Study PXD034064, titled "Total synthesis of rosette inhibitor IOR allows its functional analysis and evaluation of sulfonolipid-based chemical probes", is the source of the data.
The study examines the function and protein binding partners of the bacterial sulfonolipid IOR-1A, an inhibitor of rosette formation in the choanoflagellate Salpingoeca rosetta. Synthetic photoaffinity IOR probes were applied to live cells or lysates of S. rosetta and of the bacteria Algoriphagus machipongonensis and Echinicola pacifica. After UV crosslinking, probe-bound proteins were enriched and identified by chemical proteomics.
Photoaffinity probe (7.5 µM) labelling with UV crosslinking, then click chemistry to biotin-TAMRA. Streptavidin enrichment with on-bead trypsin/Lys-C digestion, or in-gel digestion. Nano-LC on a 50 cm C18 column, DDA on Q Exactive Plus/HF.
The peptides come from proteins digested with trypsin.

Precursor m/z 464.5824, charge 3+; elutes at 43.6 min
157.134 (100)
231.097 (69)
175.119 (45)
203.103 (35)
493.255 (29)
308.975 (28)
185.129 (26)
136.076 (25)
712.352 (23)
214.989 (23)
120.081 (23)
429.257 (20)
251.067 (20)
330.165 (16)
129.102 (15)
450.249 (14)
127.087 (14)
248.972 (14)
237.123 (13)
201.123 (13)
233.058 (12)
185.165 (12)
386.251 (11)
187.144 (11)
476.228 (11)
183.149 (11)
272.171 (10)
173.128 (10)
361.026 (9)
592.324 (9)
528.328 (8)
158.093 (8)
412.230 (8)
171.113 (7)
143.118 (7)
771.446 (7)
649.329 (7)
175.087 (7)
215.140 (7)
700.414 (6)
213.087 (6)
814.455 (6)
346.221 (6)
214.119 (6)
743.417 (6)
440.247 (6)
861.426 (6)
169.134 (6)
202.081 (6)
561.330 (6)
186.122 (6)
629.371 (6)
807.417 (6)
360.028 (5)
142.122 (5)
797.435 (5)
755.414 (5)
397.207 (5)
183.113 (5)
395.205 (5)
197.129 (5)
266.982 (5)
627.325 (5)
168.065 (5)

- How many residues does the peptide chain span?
  Peptide length = 12 residues.

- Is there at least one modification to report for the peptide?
  Yes, the peptide carries oxidation on M10 and carbamylation on K11.

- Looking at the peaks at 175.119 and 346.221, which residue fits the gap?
  Observed difference: 171.102. Matching residue: lysine (K) with carbamylation. Residue mass: 171.101.

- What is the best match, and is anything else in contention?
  {"AITEVANTVM[+15.9949]K[+43.0058]R": "90%"}

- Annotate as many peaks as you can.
  157.134 a2, 158.093 y1-NH3, 175.119 y1, 185.129 b2, 330.165 int TEV, 346.221 y2, 395.205 y6-H2O^2, 397.207 b4-H2O, 429.257 y3-CH4SO, 476.228 y3-NH3, 493.255 y3, 528.328 y4-CH4SO, 592.324 y4, 629.371 y5-CH4SO, 743.417 y6-CH4SO, 807.417 y6, 814.455 y7-CH4SO, 861.426 y7-NH3

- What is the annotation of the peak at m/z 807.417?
  m/z: 807.417 | Ion: y6 | Description: the last 6 residues (NTVMKR), charge 1+

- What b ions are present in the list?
  b2.

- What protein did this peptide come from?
  Kinesin motor domain-containing protein (PTSG_00960, F2TXZ8, Salpingoeca rosetta), residues 450 to 461.